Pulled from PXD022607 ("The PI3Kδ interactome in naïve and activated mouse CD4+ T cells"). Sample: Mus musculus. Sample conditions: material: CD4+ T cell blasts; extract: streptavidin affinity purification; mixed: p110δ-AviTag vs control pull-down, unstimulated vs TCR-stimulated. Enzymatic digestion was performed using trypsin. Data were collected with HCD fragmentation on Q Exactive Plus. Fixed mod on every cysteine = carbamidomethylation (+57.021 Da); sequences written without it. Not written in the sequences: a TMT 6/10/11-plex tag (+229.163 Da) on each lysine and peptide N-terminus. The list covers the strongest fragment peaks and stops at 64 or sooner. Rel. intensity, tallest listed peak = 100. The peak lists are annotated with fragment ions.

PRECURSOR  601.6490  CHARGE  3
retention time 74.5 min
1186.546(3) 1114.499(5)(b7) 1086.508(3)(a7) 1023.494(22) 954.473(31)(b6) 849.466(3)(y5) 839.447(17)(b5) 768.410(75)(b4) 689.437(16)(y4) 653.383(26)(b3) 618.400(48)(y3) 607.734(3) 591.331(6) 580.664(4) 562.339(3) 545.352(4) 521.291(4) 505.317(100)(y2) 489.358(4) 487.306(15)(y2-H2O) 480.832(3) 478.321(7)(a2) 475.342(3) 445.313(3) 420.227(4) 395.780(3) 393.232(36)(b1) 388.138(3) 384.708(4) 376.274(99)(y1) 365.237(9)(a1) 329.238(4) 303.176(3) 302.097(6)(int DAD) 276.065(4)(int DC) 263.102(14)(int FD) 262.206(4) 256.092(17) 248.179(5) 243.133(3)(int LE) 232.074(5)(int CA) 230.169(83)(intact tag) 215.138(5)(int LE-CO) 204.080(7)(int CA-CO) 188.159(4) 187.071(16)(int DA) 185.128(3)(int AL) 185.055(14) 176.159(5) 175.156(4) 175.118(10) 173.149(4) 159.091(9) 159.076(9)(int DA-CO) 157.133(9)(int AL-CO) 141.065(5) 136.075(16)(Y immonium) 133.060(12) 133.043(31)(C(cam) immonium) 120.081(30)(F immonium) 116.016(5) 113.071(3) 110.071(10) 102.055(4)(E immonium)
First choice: YIFDADCALEK
Estimated confidence: confident
Modifications: only the fixed ones
Chemical formula: C76[13C]8H129N15[15N]2O24S
Error: -4.1 ppm
Bonds covered: 9 of 10
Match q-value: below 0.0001
Taxon: Mus musculus
Order not fixed by the main ion series: I2-F3